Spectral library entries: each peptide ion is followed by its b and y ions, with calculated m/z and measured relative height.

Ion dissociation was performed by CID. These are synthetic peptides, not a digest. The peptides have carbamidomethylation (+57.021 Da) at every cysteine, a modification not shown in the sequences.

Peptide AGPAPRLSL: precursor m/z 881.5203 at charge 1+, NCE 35
297.1557	7	b4
394.2085	7	b5
488.3191	4	y4
550.3096	100	b6
585.3719	70	y5
663.3937	19	b7
750.4257	41	b8
753.4617	22	y7
810.4832	11	y8

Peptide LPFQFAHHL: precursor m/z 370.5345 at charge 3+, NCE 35
132.1019	2	y1
211.1441	2	b2
358.2125	2	b3
406.2197	3	y3
450.2298	17	y7 2+
477.2568	2	y4
486.2711	2	b4
489.7509	13	b8 2+
498.7561	100	y8 2+
624.3253	2	y5
633.3395	1	b5

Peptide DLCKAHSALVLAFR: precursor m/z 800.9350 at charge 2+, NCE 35
229.1183	1	b2
322.1874	4	y2
389.1489	22	b3
393.2245	10	y3
438.7687	1	y8 2+
442.2082	5	b8 2+
498.7502	4	b9 2+
506.3085	23	y4
507.2982	9	y9 2+
517.2439	4	b4
542.8167	5	y10 2+
548.2844	3	b10 2+
588.2810	30	b5
605.3770	23	y5
606.8642	25	y11 2+
640.3450	3	b12 2+
686.8795	28	y12 2+
713.8792	5	b13 2+
718.4610	15	y6
725.3399	32	b6
743.4216	62	y13 2+
789.4981	24	y7
812.3719	6	b7
876.5302	63	y8
883.4091	8	b8
996.4931	14	b9
1013.5891	100	y9
1084.6262	86	y10
1095.5615	16	b10
1208.6456	10	b11
1212.7212	16	y11
1279.6827	4	b12
1372.7518	1	y12
1426.7511	15	b13

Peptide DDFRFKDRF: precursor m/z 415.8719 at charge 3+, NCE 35
166.0863	3	y1
231.0612	9	b2
267.6190	2	b4 2+
283.1583	2	y4 2+
322.1874	4	y2
356.6925	5	y5 2+
378.1296	100	b3
405.2007	1	b6 2+
434.7430	12	y6 2+
437.2143	15	y3
462.7141	2	b7 2+
508.2773	83	y7 2+
534.2307	3	b4
540.7647	7	b8 2+
565.3093	9	y4

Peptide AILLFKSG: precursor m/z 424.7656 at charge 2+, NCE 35
163.0713	10	y2
185.1284	47	b2
276.1630	6	y5 2+
291.1663	10	y3
298.2125	31	b3
332.7050	36	y6 2+
343.7336	4	b6 2+
387.2496	32	b7 2+
389.2471	6	y7 2+
411.2966	41	b4
438.2347	66	y4
551.3188	51	y5
558.3650	10	b5
664.4028	100	y6
686.4600	15	b6
773.4920	3	b7

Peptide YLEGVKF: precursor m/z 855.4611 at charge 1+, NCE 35
277.1547	13	b2
294.1812	35	y2
393.2496	5	y3
406.1973	8	b3
450.2711	24	y4
463.2187	28	b4
562.2871	65	b5
579.3137	49	y5
690.3821	100	b6
692.3978	6	y6